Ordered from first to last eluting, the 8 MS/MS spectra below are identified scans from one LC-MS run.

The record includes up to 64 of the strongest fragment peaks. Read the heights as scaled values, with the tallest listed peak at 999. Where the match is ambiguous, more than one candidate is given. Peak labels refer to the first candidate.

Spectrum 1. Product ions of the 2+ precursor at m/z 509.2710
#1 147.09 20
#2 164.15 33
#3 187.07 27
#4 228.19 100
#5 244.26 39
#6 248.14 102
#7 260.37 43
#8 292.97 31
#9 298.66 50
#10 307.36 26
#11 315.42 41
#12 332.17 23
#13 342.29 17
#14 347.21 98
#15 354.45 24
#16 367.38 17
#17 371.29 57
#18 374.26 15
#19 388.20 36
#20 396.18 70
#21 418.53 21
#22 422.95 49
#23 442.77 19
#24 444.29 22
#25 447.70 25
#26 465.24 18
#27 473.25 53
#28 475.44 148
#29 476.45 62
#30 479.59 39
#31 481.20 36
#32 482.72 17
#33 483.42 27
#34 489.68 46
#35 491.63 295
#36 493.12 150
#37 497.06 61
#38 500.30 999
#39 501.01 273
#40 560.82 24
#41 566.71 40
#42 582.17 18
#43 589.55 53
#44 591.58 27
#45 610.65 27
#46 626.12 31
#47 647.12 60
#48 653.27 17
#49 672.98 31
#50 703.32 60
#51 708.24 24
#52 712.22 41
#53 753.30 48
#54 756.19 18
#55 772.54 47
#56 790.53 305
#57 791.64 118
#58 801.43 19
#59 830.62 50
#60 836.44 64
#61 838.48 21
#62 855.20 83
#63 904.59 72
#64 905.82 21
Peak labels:
| m/z | ion |
|---|---|
| 147.09 | y1+ |
| 228.19 | b2+ |
| 248.14 | y2+ |
| 315.42 | b3+ |
| 347.21 | y3+ |
| 475.44 | y4+ |
| 476.45 | y4+ isotope |
| 500.30 | precursor-H2O++ |
| 589.55 | y5+ |
| 703.32 | y6+ |
| 772.54 | y7-H2O+ |
| 790.53 | y7+ |
| 791.64 | y7+ isotope |
| 904.59 | y8+ |
Peptide call: LNSNNQVTK
Chance of being right: 99%
Calculated monoisotopic mass: 1016.5251 Da; Explained intensity: 49%; Cleavages seen: 8 of 8; Neutral mass: 1016.527 Da

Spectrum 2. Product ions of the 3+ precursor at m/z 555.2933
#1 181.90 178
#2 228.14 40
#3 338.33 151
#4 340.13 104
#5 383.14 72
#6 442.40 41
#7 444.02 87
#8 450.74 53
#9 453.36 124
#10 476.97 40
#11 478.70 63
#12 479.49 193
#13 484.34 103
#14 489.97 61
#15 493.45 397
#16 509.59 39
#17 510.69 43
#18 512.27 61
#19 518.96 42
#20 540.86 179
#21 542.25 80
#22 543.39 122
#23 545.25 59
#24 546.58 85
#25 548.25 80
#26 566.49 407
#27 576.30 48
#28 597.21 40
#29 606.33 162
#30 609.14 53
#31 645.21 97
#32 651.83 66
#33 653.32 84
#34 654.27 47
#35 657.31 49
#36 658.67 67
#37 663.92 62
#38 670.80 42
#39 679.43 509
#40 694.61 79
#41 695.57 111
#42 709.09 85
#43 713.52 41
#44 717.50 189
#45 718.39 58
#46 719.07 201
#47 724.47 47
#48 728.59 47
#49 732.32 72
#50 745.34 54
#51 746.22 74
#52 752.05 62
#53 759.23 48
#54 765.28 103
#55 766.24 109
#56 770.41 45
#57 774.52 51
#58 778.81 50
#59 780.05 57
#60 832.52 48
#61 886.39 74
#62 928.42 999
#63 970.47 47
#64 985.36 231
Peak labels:
| m/z | ion |
|---|---|
| 338.33 | y2+ |
| 444.02 | b8++ |
| 453.36 | y3+ |
| 484.34 | b9-H2O++ |
| 493.45 | b9++ |
| 540.86 | b10-H2O++ |
| 566.49 | y4+ |
| 606.33 | b11++ |
| 679.43 | y5+ |
Peptide call: TVKAEQNDVIIDYR
Chance of being right: 99%
Calculated monoisotopic mass: 1662.8577 Da; Explained intensity: 29%; Cleavages seen: 5 of 13; Neutral mass: 1662.858 Da

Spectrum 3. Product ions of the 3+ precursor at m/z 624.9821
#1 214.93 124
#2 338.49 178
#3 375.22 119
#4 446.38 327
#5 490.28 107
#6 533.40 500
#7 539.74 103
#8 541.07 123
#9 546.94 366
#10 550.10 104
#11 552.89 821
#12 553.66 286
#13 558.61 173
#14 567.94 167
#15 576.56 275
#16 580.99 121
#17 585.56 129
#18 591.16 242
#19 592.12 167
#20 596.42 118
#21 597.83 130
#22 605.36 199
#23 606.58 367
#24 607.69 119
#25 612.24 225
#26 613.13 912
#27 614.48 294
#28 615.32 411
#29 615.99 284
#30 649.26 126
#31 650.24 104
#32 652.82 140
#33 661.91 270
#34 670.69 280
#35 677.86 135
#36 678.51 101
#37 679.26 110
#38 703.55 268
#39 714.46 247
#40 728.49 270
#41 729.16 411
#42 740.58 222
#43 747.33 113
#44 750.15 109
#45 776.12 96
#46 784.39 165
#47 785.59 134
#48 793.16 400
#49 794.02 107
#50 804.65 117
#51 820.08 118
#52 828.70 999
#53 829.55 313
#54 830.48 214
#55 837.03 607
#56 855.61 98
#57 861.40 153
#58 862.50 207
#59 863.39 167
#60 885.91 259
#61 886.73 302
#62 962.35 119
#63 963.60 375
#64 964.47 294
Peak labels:
| m/z | ion |
|---|---|
| 375.22 | y3+ |
| 446.38 | y4+ |
| 533.40 | y5+ |
| 614.48 | b12++ |
| 703.55 | y7+ |
| 714.46 | b14++ |
| 750.15 | b15++ |
| 804.65 | y8+ |
| 837.03 | y16++ |
| 886.73 | y17++ |
Peptide call: TVSIDHVDTTTGISAAER
Chance of being right: 99%
Calculated monoisotopic mass: 1871.9225 Da; Explained intensity: 18%; Cleavages seen: 8 of 17; Neutral mass: 1871.924 Da

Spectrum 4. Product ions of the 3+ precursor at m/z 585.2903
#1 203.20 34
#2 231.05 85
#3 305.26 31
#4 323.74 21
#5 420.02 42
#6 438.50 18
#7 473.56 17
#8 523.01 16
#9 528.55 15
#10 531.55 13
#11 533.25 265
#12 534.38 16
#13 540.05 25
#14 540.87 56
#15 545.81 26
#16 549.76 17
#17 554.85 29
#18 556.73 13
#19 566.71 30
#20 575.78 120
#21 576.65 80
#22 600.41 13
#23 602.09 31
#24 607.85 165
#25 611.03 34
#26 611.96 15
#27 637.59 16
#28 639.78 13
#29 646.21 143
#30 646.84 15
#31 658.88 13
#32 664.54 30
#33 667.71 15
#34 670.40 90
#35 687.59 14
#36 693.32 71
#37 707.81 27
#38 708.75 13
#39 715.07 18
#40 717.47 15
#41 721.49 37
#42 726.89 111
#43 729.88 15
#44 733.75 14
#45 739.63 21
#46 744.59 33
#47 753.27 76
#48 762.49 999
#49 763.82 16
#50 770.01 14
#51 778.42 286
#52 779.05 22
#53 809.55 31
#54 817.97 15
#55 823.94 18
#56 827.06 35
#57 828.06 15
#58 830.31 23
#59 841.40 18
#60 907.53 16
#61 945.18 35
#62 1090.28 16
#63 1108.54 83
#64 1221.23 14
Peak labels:
| m/z | ion |
|---|---|
| 203.20 | a2+ |
| 231.05 | b2+ |
| 305.26 | y3+ |
| 323.74 | y6++ |
| 420.02 | y4+ |
| 533.25 | y5+ |
| 534.38 | y5+ isotope |
| 554.85 | b10++ |
| 646.21 | y6+ |
| 670.40 | y12++ |
| 726.89 | y13++ |
| 762.49 | y14++ |
| 809.55 | y7+ |
| 827.06 | y15++ |
| 830.31 | b8+ |
| 1108.54 | b10+ |
Peptide call: TEALKDGDDYIIN[Deamidated]GTK
Chance of being right: 95%
Calculated monoisotopic mass: 1752.8418 Da; Explained intensity: 55%; Cleavages seen: 10 of 15; Neutral mass: 1752.849 Da

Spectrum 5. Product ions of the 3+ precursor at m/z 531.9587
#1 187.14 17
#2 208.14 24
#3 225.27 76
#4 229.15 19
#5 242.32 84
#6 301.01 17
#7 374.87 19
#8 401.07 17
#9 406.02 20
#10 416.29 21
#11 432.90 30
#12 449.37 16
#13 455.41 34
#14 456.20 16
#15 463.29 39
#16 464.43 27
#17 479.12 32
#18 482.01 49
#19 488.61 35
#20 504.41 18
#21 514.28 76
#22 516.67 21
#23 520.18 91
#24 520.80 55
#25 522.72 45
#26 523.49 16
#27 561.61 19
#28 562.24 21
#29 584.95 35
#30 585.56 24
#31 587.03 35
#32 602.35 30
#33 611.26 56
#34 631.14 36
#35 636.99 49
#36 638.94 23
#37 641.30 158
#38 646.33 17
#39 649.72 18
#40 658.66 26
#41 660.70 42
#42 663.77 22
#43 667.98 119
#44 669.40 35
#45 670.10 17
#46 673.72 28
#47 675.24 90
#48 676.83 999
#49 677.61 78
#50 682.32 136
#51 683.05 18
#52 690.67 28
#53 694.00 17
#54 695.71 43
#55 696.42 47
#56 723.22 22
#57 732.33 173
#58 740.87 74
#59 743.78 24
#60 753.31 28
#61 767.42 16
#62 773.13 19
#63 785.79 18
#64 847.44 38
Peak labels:
| m/z | ion |
|---|---|
| 242.32 | b2+ |
| 406.02 | y7++ |
| 463.29 | y8++ |
| 584.95 | y10++ |
| 638.94 | b11++ |
| 641.30 | y11++ or a6+ |
| 667.98 | y12-H2O++ |
| 669.40 | b6+ |
| 676.83 | y12++ |
| 682.32 | y6+ |
Peptide call: LQAINEDKNIHSVL
Chance of being right: 99%
Calculated monoisotopic mass: 1592.8522 Da; Explained intensity: 46%; Cleavages seen: 6 of 13; Neutral mass: 1592.854 Da

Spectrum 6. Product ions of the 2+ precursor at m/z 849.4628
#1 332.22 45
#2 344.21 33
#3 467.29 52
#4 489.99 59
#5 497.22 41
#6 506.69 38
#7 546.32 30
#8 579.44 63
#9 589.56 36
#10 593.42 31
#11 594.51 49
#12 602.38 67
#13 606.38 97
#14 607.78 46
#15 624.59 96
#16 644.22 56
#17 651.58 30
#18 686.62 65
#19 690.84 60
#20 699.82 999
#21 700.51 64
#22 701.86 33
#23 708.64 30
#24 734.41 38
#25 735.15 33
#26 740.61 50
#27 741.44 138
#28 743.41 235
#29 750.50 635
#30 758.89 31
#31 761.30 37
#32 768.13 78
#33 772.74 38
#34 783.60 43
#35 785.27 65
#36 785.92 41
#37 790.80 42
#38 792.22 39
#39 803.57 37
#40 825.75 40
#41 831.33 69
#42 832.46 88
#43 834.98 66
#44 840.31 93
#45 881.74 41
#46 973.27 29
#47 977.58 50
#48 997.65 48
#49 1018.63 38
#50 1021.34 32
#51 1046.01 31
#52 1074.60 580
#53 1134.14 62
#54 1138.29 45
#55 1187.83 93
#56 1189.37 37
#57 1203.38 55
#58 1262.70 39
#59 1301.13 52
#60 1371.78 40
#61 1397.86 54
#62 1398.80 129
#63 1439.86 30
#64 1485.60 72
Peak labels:
| m/z | ion |
|---|---|
| 594.51 | y11++ |
| 606.38 | b6-H2O+ |
| 624.59 | b6+ |
| 651.58 | y12++ |
| 699.82 | y13++ |
| 741.44 | y14-H2O++ |
| 750.50 | y14++ |
| 832.46 | b8-H2O+ |
| 840.31 | precursor-H2O++ |
| 977.58 | y9+ |
| 1074.60 | y10+ |
| 1187.83 | y11+ |
| 1262.70 | b12+ |
| 1398.80 | y13+ |
Peptide call: VVTPNLPEAEVITGMK
Chance of being right: 90%
Calculated monoisotopic mass: 1696.9070 Da; Explained intensity: 56%; Cleavages seen: 7 of 15; Neutral mass: 1696.911 Da

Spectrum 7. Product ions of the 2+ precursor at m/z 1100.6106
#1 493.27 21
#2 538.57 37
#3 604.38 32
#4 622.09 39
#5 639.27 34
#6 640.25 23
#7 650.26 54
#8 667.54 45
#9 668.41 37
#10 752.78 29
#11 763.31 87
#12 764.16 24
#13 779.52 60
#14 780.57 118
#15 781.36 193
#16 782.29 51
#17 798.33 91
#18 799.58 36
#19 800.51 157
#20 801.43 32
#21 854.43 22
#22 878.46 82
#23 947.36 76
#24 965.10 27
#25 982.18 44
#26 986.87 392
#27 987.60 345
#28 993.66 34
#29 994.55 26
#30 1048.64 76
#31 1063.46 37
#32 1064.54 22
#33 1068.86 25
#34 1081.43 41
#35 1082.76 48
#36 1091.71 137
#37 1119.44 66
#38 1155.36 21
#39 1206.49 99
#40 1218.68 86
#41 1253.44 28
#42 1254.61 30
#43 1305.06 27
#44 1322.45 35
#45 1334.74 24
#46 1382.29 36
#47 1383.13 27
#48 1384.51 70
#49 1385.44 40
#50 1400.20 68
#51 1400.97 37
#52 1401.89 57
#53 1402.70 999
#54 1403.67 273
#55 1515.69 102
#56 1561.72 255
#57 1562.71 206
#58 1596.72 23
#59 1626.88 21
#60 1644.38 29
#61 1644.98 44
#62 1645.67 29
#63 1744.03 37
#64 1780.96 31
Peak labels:
| m/z | ion |
|---|---|
| 781.36 | b8-NH3+ |
| 798.33 | b8+ |
| 800.51 | y8+ |
| 801.43 | y8+ isotope |
| 878.46 | b9-NH3+ |
| 947.36 | y9+ |
| 965.10 | y19++ |
| 1063.46 | b11-H2O+ |
| 1081.43 | b11+ |
| 1091.71 | precursor-H2O++ |
| 1119.44 | y11+ |
| 1206.49 | y12+ |
| 1253.44 | b13+ |
| 1402.70 | y14+ |
| 1403.67 | y14+ isotope |
| 1515.69 | y15+ |
| 1596.72 | b16+ |
| 1626.88 | y16-H2O+ |
| 1780.96 | b18+ |
Peptide call: TLGNAVEIPVSATFPVALGDTK
Chance of being right: 90%
Calculated monoisotopic mass: 2199.1787 Da; Explained intensity: 46%; Cleavages seen: 9 of 21; Neutral mass: 2199.207 Da

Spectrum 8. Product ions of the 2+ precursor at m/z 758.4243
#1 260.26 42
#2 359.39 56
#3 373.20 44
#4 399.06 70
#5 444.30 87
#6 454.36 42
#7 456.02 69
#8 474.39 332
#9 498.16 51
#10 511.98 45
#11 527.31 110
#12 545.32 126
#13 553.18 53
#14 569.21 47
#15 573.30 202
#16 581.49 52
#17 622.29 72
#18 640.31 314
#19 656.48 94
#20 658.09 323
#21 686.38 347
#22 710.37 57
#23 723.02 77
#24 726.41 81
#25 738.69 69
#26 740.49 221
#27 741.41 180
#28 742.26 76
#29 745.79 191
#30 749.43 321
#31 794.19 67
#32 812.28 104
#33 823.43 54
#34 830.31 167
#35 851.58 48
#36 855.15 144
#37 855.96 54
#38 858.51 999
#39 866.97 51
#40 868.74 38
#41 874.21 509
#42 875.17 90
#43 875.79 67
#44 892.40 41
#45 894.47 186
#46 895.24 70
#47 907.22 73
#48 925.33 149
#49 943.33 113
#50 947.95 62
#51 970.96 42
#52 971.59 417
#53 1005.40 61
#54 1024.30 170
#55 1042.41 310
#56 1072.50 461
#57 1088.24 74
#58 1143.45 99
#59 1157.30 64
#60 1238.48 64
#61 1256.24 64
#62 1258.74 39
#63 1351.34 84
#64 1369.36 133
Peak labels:
| m/z | ion |
|---|---|
| 260.26 | y2+ |
| 359.39 | y3+ |
| 373.20 | b4+ |
| 444.30 | b5+ |
| 474.39 | y4+ |
| 527.31 | b6-H2O+ |
| 545.32 | b6+ |
| 573.30 | y5+ |
| 640.31 | b7-H2O+ |
| 656.48 | y13-H2O++ |
| 658.09 | b7+ |
| 686.38 | y6+ |
| 723.02 | y14++ |
| 740.49 | y7-NH3+ |
| 749.43 | precursor-H2O++ |
| 812.28 | b9-H2O+ |
| 830.31 | b9+ |
| 858.51 | y8+ |
| 925.33 | b10-H2O+ |
| 943.33 | b10+ |
| 971.59 | y9+ |
| 1024.30 | b11-H2O+ |
| 1042.41 | b11+ |
| 1072.50 | y10+ |
| 1143.45 | y11+ |
| 1238.48 | b13-H2O+ |
| 1258.74 | y12+ |
Peptide call: ADADATITAIVDVLK
Chance of being right: 90%
Calculated monoisotopic mass: 1514.8192 Da; Explained intensity: 64%; Cleavages seen: 11 of 14; Neutral mass: 1514.834 Da

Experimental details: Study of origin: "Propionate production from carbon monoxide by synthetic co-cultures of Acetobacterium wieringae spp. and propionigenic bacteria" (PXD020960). The study covers Acetobacterium wieringae and Anaerotignum neopropionicum DSM 3847. Enzyme used for proteolysis: trypsin. Tandem mass spectra were obtained on LTQ Orbitrap by means of CID fragmentation. MS2 resolution: low (0.5 m/z tolerance).